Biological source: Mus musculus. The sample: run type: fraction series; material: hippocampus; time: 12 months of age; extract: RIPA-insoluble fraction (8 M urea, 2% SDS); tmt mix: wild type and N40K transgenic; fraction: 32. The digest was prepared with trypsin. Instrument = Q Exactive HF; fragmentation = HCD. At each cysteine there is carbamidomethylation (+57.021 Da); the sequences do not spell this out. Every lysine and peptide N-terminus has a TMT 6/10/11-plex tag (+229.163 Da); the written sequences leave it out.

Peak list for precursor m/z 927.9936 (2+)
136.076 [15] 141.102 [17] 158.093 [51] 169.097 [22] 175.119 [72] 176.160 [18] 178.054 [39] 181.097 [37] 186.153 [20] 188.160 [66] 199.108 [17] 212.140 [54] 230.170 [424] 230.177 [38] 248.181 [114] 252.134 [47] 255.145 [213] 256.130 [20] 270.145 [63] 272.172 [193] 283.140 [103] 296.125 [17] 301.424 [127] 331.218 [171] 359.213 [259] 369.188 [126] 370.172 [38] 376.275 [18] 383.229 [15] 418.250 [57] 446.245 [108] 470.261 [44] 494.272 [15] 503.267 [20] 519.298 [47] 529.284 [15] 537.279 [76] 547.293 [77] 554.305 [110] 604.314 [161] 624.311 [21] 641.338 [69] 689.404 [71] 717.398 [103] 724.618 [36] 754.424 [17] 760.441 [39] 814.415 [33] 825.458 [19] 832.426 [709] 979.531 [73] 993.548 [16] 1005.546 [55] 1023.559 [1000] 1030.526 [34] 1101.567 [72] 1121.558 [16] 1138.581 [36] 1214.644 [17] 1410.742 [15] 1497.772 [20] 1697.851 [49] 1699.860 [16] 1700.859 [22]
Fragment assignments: y1 +R at 175.119, y2 +P at 272.172, y5 +PAN at 554.305, y6 +S at 641.338, y7 +L at 754.424, y8 +A at 825.458, y10 +PT at 1023.559, y11 +D at 1138.581, b1 +E at 359.213, b2 +S at 446.245, b3 +T at 547.293, b4 +G at 604.314, b5 +L at 717.398, b6 +D at 832.426, b8 +PT at 1030.526, b9 +A at 1101.567, b10 +L at 1214.644, y1-NH3 at 158.093, y2-NH3 at 255.145, y3-NH3 at 369.188, y5-NH3 at 537.279, y6-NH3 at 624.311, y10-H2O at 1005.546, y11-NH3 at 1121.558, b3-H2O at 529.284, b6-H2O at 814.415, a1 at 331.218, a2 at 418.250, a3 at 519.298, a5 at 689.404, int(PA-CO) at 141.102, int(PA) at 169.097, int(PT-H2O) at 181.097, int(PT) at 199.108, int(PTA-H2O) at 252.134, int(SPA) at 256.130, int(PTA) at 270.145, int(PAN) at 283.140, int(SPAN) at 370.172, int(PTAL) at 383.229, int(PTALS) at 470.261, cleaved tag at 230.170
Possible sequences:
1) ESTGLDPTALSPANPR (secure, 99%)
Mods: only the fixed ones; Precursor mass error: +2.2 ppm; Explained intensity: 85%; Backbone bonds with an ion: 12 of 15; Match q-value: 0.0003; Source protein: Membrane-associated phosphatidylinositol transfer protein 3 (Pitpnm3, Q3UHE1); Species: Mus musculus; Neutral mass: 1853.973 Da